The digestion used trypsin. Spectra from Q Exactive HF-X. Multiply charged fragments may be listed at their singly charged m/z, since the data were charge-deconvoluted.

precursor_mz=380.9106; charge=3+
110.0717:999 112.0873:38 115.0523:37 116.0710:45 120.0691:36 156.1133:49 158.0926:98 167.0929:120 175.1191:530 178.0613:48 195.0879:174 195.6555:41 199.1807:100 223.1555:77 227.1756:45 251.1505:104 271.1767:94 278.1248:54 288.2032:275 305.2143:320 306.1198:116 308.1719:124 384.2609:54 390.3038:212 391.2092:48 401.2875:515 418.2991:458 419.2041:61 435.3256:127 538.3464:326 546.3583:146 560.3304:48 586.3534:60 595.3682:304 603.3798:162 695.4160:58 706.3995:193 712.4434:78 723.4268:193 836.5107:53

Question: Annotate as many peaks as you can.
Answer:
- y1, 175.12
- y2, 288.20
- y3, 401.29
- y4, 538.35
- y5, 595.37
- y6, 723.43
- b1, 418.30
- b2, 546.36
- b3, 603.38
- y1-NH3, 158.09
- y2-NH3, 271.18
- y3-NH3, 384.26
- y6-NH3, 706.40
- b3-NH3, 586.35
- a1, 390.30
- internal GH-CO, 167.09
- internal GH, 195.09
- internal LL-CO, 199.18
- internal HL-CO, 223.16
- internal LL, 227.18
- internal HL, 251.15
- internal GHL, 308.17
- imm. H, 110.07
- imm. R-NH3, 112.09
- intact tag, 305.21

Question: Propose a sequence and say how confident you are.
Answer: [TMTpro]-LQGHLLR, 99%

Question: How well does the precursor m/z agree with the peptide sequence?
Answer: With a calculated m/z of 380.9106, the error comes to 0.0 ppm.

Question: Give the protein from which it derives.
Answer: Golgi integral membrane protein 4 (GOLIM4, O00461), residues 439 to 445.

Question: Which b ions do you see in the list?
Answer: b1, b2 and b3.